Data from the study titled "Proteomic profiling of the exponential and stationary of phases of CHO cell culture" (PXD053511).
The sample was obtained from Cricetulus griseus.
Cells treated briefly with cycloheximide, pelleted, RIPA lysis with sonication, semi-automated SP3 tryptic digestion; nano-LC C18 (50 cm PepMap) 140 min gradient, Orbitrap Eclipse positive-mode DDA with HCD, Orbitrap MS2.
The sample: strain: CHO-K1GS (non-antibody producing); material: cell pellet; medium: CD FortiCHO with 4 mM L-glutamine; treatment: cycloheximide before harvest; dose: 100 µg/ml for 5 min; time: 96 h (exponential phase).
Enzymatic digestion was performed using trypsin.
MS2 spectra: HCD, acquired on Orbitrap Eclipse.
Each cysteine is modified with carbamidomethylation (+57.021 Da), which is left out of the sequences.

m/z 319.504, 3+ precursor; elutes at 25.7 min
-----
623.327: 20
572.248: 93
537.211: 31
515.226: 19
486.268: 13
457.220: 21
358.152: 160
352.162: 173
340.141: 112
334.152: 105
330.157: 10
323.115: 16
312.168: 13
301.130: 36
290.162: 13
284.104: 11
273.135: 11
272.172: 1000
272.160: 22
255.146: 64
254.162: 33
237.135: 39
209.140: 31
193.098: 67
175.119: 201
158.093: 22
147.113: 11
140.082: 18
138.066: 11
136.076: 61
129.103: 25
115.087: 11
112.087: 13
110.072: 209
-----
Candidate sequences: {"LGYHVDPR": "99%"}
Modifications: none
Intensity explained: 79%
Bonds covered: 4 of 7
Neutral mass: 955.490 Da
Peak assignments:
immonium H	110.072
immonium R-17	112.087
immonium Y	136.076
y1-17	158.093
y1	175.119
int(HV-28)	209.140
int(HV)	237.135
y2-18	254.162
y2-17	255.146
y2	272.172
int(YH-28)	273.135
int(YH)	301.130
y5^2+	312.168
int(HVD)	352.162
int(GYH)	358.152
int(GYHV)	457.220
y4	486.268
int(YHVD)	515.226
y5	623.327